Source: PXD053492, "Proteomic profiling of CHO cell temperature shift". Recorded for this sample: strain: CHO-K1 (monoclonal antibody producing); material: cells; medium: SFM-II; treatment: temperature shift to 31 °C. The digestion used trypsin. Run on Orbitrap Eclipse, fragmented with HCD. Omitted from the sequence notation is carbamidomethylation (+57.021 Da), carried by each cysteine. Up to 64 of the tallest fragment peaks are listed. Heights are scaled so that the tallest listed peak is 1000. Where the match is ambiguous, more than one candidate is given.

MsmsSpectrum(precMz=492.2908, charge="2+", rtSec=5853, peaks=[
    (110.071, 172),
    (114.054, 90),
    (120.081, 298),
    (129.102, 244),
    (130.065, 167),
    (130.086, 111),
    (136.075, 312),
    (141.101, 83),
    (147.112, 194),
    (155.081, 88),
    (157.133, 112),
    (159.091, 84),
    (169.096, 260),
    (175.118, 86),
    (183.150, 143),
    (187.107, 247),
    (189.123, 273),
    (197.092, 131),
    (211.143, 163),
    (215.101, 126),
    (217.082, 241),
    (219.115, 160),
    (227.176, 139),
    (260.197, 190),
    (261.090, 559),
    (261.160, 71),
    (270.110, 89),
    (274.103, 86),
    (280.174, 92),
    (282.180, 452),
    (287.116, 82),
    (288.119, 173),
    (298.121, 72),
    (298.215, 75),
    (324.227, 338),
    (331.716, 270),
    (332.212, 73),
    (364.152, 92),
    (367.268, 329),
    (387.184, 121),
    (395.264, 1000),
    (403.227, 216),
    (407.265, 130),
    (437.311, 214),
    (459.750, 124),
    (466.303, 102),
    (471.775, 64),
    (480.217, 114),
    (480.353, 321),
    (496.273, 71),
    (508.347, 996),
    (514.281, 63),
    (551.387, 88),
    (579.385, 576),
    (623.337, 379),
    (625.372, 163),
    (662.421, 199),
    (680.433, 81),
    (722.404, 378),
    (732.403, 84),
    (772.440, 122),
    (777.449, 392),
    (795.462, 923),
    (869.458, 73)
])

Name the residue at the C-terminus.
Alanine (A)

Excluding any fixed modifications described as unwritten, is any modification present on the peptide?
No, nothing to report.

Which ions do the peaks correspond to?
189.123 is y2; 169.096 is b2; 282.180 is b3; 395.264 is b4; 508.347 is b5; 579.385 is b6; 680.433 is b7; 795.462 is b8; 387.184 is y4-18; 662.421 is b7-18; 777.449 is b8-18; 141.101 is a2; 367.268 is a4; 480.353 is a5; 551.387 is a6; 288.119 is int(ATD); 324.227 is int(PIL); 437.311 is int(PILI)

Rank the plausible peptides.
APILIATDVA
Confidence: very high
Not ruled out: none close